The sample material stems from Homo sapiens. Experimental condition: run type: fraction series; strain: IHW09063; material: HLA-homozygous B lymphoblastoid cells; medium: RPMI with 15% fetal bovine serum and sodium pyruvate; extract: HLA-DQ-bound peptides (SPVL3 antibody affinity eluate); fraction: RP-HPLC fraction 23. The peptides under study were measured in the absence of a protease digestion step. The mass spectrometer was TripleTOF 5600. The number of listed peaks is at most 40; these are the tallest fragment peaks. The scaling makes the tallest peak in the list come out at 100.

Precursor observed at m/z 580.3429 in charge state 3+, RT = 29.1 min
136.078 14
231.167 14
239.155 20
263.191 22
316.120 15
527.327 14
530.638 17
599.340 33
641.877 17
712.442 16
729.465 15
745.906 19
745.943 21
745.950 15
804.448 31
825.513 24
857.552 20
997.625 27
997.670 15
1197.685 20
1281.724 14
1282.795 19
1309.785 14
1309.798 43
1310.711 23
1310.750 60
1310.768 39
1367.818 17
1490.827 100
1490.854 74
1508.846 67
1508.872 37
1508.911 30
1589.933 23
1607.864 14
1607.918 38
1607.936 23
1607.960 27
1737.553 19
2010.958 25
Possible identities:
- GLRSLKGIGDEALPTVL | highly likely, 90%
Modifications: none
Theoretical neutral mass: 1737.9989 Da
Error: +4.6 ppm
Matched intensity: 42%
Cleavages seen: 7 of 16
Neutral mass: 1738.007 Da
Assigned peaks: 231.167 (y2), 527.327 (b5), 712.442 (b7), 825.513 (b8), 1197.685 (b12), 599.340 (b12^2), 1310.750 (b13), 1508.846 (b15), 1607.918 (b16), 804.448 (b16^2), 1490.827 (b15-H2O), 745.906 (b15-H2O^2), 1589.933 (b16-H2O)